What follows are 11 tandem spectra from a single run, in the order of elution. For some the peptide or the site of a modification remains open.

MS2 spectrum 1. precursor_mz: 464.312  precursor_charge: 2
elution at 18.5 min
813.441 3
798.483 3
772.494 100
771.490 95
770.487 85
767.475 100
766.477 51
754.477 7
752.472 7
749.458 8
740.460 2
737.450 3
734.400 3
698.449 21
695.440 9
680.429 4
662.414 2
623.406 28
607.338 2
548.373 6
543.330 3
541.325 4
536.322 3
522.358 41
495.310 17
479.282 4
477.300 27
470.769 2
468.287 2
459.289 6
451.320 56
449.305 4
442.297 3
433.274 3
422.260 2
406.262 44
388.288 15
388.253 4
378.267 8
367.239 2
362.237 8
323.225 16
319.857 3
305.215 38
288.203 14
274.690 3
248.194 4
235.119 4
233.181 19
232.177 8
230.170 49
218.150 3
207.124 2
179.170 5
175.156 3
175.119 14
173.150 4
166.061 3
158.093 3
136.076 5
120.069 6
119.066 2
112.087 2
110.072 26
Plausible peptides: unidentified

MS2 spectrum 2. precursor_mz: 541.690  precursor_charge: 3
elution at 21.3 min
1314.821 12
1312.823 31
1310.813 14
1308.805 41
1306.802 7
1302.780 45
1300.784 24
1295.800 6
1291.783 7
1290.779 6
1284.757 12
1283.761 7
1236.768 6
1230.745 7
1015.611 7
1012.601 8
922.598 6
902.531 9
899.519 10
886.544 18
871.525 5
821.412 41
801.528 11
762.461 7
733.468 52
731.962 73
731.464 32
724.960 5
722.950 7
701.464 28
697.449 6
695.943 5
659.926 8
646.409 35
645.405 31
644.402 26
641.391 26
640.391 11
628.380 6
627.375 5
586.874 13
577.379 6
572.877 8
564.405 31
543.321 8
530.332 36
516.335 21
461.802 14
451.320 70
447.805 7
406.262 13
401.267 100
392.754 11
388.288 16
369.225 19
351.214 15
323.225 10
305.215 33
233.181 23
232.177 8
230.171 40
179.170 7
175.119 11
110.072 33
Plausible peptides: no peptide assigned

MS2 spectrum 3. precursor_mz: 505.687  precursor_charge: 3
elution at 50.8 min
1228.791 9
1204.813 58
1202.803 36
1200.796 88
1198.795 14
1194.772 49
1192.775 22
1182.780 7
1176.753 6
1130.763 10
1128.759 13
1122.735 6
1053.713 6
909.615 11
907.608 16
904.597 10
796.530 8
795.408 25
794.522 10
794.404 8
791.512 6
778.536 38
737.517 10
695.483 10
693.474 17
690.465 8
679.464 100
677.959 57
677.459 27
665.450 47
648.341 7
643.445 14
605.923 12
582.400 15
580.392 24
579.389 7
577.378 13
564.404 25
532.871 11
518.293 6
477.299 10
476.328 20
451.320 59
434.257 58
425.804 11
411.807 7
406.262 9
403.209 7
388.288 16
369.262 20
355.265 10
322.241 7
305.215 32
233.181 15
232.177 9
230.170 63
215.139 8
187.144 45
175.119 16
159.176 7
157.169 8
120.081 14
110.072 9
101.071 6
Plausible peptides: not identified

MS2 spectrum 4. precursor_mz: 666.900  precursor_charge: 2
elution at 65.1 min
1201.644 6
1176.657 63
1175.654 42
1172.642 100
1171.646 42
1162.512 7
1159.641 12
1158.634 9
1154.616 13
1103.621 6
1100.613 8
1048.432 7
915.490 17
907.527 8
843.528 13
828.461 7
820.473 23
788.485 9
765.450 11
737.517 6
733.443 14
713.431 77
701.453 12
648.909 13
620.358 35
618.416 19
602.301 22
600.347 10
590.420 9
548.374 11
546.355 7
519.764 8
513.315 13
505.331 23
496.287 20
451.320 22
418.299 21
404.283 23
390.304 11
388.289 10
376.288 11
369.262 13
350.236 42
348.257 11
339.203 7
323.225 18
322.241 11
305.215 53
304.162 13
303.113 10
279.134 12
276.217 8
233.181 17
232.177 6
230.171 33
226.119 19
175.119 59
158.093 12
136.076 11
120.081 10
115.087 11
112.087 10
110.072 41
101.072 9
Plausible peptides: {"(tmtpro)-LSDISPQLR": "80%"}
Ion assignments: 101.072: immonium Q | 112.087: immonium R-NH3 | 158.093: y_1-NH3 | 175.119: y_1 | 305.215: intact tag | 339.203: PQL internal | 390.304: a_1 | 418.299: b_1 | 496.287: y_4-NH3 | 505.331: b_2 | 513.315: y_4 | 600.347: y_5 | 620.358: b_3 | 713.431: y_6 | 733.443: b_4 | 820.473: b_5 | 828.461: y_7 | 915.490: y_8

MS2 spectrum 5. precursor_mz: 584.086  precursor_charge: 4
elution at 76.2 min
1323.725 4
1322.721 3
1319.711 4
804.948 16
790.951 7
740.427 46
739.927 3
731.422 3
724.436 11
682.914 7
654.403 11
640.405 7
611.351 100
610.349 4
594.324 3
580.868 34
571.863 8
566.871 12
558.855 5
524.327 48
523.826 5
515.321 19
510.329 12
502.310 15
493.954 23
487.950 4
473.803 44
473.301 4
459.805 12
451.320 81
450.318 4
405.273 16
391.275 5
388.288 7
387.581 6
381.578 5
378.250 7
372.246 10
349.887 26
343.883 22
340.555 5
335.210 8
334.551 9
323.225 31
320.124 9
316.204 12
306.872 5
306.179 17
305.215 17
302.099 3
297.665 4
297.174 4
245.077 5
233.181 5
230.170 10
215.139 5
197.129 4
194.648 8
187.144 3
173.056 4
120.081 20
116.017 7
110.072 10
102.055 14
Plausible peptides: no reliable match

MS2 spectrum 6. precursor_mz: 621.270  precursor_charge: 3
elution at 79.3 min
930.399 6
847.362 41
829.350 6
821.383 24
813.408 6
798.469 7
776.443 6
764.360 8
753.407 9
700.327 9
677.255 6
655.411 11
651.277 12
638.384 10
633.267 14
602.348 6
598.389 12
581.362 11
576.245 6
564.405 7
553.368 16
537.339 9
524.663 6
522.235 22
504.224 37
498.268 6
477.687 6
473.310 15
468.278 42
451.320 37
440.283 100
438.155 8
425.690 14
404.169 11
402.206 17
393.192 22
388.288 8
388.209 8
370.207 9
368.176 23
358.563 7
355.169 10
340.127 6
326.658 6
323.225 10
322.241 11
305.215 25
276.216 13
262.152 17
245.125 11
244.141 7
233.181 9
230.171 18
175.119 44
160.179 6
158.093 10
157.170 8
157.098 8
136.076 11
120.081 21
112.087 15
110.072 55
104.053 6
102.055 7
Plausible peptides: no reliable match

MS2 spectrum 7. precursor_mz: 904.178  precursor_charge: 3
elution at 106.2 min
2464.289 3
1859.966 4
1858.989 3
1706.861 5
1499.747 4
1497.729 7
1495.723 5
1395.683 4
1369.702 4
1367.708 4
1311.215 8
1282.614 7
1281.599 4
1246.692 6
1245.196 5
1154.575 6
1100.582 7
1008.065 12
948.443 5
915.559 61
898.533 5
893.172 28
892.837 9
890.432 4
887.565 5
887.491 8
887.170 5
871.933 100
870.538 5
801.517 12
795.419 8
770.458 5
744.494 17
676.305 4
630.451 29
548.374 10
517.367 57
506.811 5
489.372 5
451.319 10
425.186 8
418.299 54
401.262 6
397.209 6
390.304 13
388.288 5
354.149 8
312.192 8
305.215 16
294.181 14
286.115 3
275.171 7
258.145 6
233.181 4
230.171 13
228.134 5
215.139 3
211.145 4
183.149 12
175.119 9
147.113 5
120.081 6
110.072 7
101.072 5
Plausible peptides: no peptide assigned

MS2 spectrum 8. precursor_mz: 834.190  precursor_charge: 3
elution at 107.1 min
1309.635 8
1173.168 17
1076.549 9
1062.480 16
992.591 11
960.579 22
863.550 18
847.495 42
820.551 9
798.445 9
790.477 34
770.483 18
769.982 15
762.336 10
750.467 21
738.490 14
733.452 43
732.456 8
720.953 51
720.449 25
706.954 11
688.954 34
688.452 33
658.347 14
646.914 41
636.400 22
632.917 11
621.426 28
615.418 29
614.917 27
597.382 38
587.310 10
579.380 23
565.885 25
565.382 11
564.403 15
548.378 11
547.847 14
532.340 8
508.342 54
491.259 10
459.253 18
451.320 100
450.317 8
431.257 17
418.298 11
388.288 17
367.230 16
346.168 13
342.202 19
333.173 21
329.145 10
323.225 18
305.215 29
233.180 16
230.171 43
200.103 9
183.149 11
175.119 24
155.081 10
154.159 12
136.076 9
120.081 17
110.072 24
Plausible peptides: none found

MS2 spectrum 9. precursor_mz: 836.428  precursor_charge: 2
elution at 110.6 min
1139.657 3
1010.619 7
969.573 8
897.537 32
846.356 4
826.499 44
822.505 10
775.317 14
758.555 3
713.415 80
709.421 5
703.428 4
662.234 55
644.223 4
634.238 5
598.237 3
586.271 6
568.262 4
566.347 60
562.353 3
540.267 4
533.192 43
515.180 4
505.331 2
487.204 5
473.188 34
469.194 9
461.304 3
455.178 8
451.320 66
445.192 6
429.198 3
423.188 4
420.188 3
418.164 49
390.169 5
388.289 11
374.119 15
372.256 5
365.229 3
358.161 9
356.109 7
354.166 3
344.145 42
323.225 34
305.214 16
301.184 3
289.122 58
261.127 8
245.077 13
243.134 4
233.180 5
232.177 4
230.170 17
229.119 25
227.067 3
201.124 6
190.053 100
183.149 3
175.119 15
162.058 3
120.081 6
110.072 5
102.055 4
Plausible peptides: {"(ac)-M(ox)VEDELALFDK(tmtpro)": "99%"}
Theoretical neutral mass: 1670.8398 Da | Bonds covered: 10 of 10 | Species: Homo sapiens | Order not fixed by the main ion series: none
Ion assignments: 102.055: immonium E | 120.081: immonium F | 162.058: a_1 | 190.053: b_1 | 201.124: VE-CO internal | 227.067: ED-H2O internal | 229.119: VE internal | 243.134: EL internal | 245.077: ED internal | 261.127: a_2 | 289.122: b_2 | 305.214: intact tag | 344.145: VED internal | 354.166: b_3-CH4SO | 356.109: EDE-H2O internal | 358.161: DEL internal | 374.119: EDE internal | 390.169: a_3 | 418.164: b_3 | 429.198: DELA internal | 451.320: y_1 | 469.194: b_4-CH4SO | 473.188: VEDE internal | 487.204: EDEL internal | 515.180: b_4-H2O | 533.192: b_4 | 566.347: y_2 | 598.237: b_5-CH4SO | 634.238: a_5 | 644.223: b_5-H2O | 662.234: b_5 | 713.415: y_3 | 775.317: b_6 | 826.499: y_4 | 846.356: b_7 | 897.537: y_5 | 1010.619: y_6 | 1139.657: y_7

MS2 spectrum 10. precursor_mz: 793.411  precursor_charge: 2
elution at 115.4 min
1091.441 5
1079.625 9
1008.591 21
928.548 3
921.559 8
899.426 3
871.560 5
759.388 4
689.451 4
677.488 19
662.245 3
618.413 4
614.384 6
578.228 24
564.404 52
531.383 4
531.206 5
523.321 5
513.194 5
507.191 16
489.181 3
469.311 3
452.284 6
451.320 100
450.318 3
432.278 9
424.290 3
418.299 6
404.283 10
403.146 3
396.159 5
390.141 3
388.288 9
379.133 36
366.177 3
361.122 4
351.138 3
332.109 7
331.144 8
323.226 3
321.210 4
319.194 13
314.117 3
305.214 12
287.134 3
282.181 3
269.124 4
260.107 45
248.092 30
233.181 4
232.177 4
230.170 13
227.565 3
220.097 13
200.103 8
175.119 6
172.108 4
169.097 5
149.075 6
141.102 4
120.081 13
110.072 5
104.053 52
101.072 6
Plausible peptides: no reliable match

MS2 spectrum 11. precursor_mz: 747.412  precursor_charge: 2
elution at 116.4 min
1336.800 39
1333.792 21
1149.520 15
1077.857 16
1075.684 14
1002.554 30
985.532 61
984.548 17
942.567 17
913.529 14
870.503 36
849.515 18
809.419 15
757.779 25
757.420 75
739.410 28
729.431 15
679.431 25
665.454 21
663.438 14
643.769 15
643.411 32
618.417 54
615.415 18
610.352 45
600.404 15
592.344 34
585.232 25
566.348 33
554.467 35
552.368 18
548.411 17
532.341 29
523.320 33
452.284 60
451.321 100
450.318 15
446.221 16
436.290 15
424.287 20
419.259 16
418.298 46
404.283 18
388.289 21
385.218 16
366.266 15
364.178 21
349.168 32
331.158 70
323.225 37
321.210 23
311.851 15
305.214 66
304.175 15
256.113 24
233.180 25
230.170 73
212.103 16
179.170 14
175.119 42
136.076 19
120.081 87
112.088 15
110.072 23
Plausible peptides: no peptide assigned

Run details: Cells lysed in strong lysis buffer, trypsin digestion, TMT labelling, glycopeptide enrichment with phenylboronic acid beads (glyco proteome), off-line pre-fractionation, nano-LC-MS/MS on Orbitrap (Q Exactive Plus / Exploris 480). Conditions of this sample: organism: Homo sapiens; influenza A virus; strain: A549; material: cells; fraction: F14. Enzymatic digestion was performed using trypsin. Fragmentation was done with HCD.